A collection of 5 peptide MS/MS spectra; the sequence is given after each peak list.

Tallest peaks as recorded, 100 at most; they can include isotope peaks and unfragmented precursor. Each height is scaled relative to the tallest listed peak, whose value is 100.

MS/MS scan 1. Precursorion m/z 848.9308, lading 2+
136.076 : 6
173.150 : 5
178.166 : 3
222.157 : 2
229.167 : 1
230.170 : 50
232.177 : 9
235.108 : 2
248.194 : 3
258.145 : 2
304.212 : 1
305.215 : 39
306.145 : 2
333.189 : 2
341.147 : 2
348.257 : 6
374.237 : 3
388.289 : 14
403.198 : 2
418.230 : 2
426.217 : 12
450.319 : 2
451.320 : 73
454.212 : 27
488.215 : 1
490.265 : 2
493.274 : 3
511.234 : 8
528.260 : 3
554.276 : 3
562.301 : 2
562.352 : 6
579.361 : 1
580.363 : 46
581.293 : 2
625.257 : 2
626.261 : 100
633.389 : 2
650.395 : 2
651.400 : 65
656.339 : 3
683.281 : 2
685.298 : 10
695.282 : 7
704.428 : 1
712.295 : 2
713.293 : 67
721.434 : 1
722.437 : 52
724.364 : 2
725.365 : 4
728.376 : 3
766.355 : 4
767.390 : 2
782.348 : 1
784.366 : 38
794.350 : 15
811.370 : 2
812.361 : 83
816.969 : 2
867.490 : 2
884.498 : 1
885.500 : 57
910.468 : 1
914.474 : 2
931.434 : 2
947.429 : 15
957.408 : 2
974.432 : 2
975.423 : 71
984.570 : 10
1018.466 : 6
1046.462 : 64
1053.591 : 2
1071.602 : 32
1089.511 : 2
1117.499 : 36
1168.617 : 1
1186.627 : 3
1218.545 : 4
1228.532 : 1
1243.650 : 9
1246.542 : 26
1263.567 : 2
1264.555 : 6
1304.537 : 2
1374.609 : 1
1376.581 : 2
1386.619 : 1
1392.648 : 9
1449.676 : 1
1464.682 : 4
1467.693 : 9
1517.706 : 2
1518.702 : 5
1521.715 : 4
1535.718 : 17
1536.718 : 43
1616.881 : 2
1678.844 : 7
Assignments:
- 451.320: y1 +K[+304.2071]
- 580.363: y2 +E
- 651.400: y3 +A
- 722.437: y4 +A
- 885.500: y5 +Y
- 984.570: y6 +V
- 1071.602: y7 +S
- 1186.627: y8 +D
- 1243.650: y9 +G
- 454.212: b1 +[+304.2071]-C[+45.9877]
- 511.234: b2 +G
- 626.261: b3 +D
- 713.293: b4 +S
- 812.361: b5 +V
- 975.423: b6 +Y
- 1046.462: b7 +A
- 1117.499: b8 +A
- 1246.542: b9 +E
- 562.352: y2-H2O
- 633.389: y3-H2O
- 704.428: y4-H2O
- 867.490: y5-H2O
- 1053.591: y7-H2O
- 1168.617: y8-H2O
- 695.282: b4-H2O
- 794.350: b5-H2O
- 957.408: b6-H2O
- 1228.532: b9-H2O
- 426.217: a1
- 685.298: a4
- 784.366: a5
- 947.429: a6
- 1018.466: a7
- 1089.511: a8
- 1218.545: a9
- 235.108: internal YA
- 306.145: internal YAA
- 136.076: Y immonium
- 305.215: whole tag
First choice: [+304.2071]-C[+45.9877]GDSVYAAEK[+304.2071]
Reliability: probable

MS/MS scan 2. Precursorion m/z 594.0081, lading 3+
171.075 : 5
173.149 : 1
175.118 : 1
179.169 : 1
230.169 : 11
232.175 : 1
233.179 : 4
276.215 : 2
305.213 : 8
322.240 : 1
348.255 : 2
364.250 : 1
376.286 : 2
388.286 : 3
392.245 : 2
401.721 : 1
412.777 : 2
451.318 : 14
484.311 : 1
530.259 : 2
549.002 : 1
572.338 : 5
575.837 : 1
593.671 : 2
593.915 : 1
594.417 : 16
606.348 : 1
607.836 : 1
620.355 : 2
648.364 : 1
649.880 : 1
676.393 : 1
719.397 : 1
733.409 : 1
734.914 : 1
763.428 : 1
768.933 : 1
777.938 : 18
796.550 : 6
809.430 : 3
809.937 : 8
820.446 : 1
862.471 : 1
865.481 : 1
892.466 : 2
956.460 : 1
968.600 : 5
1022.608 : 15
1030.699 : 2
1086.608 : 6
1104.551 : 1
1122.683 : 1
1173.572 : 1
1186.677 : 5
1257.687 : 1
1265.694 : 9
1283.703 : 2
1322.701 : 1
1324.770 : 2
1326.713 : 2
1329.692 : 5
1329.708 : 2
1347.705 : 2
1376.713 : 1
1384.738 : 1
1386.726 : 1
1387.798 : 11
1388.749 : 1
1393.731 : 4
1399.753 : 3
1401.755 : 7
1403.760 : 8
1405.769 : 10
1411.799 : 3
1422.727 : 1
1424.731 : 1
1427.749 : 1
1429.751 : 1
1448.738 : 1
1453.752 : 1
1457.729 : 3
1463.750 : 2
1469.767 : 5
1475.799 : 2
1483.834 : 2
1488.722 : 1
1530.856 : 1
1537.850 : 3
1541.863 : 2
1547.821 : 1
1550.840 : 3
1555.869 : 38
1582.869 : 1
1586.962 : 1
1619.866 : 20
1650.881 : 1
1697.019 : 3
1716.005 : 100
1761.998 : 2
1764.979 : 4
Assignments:
- 451.318: y1 +K[TMTpro]
- 809.430: y4 +DQD
- 956.460: y5 +M[Oxidation]
- 392.245: b1 +[TMTpro]-S
- 412.777: b2++ +K[TMTpro]
- 1086.608: b4 +M[Oxidation]D
- 607.836: b5++ +Q
- 1329.692: b6 +D
- 676.393: y3-H2O
- 892.466: y5-CH4SO
- 1324.770: y6-CH4SO
- 1022.608: b4-CH4SO
- 1265.694: b6-CH4SO
- 364.250: a1
- 796.550: a2
- 305.213: whole tag
First choice: [TMTpro]-SK[TMTpro]M[Oxidation]DQDK[TMTpro]
Reliability: probable
Formula: C57[13C]21H133N13[15N]6O24S

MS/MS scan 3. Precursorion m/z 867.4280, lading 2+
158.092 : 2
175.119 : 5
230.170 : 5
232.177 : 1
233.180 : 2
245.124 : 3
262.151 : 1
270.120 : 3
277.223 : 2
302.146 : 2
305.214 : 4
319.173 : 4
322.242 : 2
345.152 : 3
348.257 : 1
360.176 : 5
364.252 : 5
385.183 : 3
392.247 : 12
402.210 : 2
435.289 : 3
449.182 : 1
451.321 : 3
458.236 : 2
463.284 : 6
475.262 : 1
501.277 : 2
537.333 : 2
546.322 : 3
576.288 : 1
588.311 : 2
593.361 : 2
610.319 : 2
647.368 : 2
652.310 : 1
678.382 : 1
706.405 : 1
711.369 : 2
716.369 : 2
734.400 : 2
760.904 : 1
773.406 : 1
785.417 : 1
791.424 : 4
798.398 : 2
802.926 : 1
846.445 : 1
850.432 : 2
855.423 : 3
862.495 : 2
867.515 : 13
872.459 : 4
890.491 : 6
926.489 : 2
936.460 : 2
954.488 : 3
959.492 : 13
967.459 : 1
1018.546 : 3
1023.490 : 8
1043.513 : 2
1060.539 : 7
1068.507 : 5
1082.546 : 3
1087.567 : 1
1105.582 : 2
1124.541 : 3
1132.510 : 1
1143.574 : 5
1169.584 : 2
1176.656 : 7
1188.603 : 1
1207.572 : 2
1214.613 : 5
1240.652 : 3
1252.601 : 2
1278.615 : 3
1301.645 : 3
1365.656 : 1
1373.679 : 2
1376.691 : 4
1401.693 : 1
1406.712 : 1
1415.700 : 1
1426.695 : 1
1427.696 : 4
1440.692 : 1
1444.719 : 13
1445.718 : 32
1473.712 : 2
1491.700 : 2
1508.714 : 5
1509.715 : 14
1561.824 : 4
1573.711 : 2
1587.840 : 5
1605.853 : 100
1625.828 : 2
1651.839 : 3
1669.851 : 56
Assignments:
- 175.119: y1 +R
- 262.151: y2 +S
- 319.173: y3 +G
- 652.310: y6 +SVM[Oxidation]
- 936.460: y9 +GVQ
- 1023.490: y10 +S
- 1124.541: y11 +T
- 392.247: b1 +[TMTpro]-S
- 463.284: b2 +A
- 610.319: b3 +M[Oxidation]
- 711.369: b4 +T
- 798.398: b5 +S
- 855.423: b6 +G
- 954.488: b7 +V
- 1082.546: b8 +Q
- 1169.584: b9 +S
- 158.092: y1-NH3
- 245.124: y2-NH3
- 302.146: y3-NH3
- 402.210: y4-CH4SO
- 449.182: y4-NH3
- 501.277: y5-CH4SO
- 588.311: y6-CH4SO
- 716.369: y7-CH4SO
- 872.459: y9-CH4SO
- 959.492: y10-CH4SO
- 1060.539: y11-CH4SO
- 1207.572: y12-CH4SO
- 1278.615: y13-CH4SO
- 546.322: b3-CH4SO
- 647.368: b4-CH4SO
- 734.400: b5-CH4SO
- 791.424: b6-CH4SO
- 890.491: b7-CH4SO
- 1018.546: b8-CH4SO
- 1105.582: b9-CH4SO
- 364.252: a1
- 435.289: a2
- 926.489: a7
- 305.214: whole tag
First choice: [TMTpro]-SAM[Oxidation]TSGVQSVM[Oxidation]GSR
Reliability: secure
Formula: C62[13C]7H121N19[15N]2O26S2

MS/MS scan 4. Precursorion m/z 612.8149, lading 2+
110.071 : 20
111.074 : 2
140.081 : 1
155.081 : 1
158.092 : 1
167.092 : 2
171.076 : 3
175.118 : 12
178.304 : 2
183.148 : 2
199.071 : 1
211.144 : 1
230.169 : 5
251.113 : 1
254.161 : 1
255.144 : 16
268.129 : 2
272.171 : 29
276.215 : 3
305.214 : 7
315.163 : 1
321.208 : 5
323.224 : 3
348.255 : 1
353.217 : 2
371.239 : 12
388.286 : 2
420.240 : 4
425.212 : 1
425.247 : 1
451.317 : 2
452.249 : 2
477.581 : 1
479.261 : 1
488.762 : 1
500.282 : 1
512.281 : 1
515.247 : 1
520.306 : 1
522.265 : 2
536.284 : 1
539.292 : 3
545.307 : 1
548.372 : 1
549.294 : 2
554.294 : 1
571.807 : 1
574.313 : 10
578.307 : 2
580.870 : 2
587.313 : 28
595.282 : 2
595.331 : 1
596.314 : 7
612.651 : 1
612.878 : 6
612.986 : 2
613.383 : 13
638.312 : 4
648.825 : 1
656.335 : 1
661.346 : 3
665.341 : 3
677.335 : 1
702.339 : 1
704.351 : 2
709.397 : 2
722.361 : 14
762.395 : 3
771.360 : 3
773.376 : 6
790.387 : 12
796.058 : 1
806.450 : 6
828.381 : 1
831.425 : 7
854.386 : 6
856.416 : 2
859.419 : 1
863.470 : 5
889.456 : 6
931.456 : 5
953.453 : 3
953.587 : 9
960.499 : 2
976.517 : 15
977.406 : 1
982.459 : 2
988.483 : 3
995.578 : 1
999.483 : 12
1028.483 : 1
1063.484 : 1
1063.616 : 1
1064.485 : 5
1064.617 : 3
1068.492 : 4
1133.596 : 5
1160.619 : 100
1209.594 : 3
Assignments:
- 175.118: y1 +R
- 272.171: y2 +P
- 371.239: y3 +V
- 500.282: y4 +E
- 587.313: y5 +S
- 702.339: y6 +D
- 773.376: y7 +A
- 452.249: b1 +[TMTpro]-M[Oxidation]
- 638.312: b3 +AD
- 854.386: b5 +SE
- 953.453: b6 +V
- 158.092: y1-NH3
- 254.161: y2-H2O
- 255.144: y2-NH3
- 574.313: b3-CH4SO
- 661.346: b4-CH4SO
- 790.387: b5-CH4SO
- 889.456: b6-CH4SO
- 305.214: whole tag
First choice: [TMTpro]-M[Oxidation]ADSEVPR
Reliability: secure
Formula: C44[13C]7H86N12[15N]2O18S

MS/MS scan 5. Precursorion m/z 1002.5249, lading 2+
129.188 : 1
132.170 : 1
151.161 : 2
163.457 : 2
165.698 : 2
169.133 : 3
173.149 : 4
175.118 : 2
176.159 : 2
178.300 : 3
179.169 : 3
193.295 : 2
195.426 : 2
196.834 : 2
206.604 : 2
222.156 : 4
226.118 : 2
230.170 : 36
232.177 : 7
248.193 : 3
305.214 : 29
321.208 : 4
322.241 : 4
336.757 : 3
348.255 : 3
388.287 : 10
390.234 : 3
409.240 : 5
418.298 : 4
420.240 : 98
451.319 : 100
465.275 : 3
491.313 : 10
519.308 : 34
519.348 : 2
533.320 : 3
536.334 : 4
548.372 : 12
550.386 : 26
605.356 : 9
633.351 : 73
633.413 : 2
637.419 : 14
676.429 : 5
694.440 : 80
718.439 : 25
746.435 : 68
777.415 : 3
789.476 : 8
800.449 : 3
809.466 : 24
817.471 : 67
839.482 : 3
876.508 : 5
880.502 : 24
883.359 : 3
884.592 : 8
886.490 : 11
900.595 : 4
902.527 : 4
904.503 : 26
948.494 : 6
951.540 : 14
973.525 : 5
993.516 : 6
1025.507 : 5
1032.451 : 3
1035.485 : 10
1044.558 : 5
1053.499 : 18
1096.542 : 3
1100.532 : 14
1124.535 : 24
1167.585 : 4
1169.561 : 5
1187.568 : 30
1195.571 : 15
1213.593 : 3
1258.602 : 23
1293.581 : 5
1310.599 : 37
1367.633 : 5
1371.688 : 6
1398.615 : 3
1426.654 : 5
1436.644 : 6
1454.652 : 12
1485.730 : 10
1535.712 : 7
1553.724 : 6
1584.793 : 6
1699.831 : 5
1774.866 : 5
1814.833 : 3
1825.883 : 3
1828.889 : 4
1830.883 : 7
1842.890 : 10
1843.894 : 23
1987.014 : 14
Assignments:
- 451.319: y1 +K[+304.2071]
- 550.386: y2 +V
- 637.419: y3 +S
- 694.440: y4 +G
- 809.466: y5 +D
- 880.502: y6 +A
- 951.540: y7 +A
- 1100.532: y8 +C[+45.9877]
- 1187.568: y9 +S
- 1258.602: y10 +A
- 1371.688: y11 +L
- 1485.730: y12 +N
- 1584.793: y13 +V
- 420.240: b1 +[+304.2071]-D
- 519.308: b2 +V
- 633.351: b3 +N
- 746.435: b4 +L
- 817.471: b5 +A
- 904.503: b6 +S
- 1053.499: b7 +C[+45.9877]
- 1124.535: b8 +A
- 1195.571: b9 +A
- 1310.599: b10 +D
- 1454.652: b12 +GS
- 1553.724: b13 +V
- 676.429: y4-H2O
- 1169.561: y9-H2O
- 800.449: b5-NH3
- 886.490: b6-H2O
- 1035.485: b7-H2O
- 1293.581: b10-NH3
- 1436.644: b12-H2O
- 1535.712: b13-H2O
- 491.313: a2
- 605.356: a3
- 718.439: a4
- 789.476: a5
- 876.508: a6
- 1025.507: a7
- 1096.542: a8
- 1167.585: a9
- 1426.654: a12
- 993.516: prec-H2O++
- 305.214: whole tag
First choice: [+304.2071]-DVNLASC[+45.9877]AADGSVK[+304.2071]
Reliability: probable

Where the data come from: Material from Mus musculus was analysed. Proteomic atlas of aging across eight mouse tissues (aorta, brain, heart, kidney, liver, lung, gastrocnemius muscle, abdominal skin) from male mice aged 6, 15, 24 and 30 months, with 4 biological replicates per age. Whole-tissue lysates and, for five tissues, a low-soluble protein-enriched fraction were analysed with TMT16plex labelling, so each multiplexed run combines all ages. Protease used: trypsin. Data acquired on Orbitrap Fusion Lumos.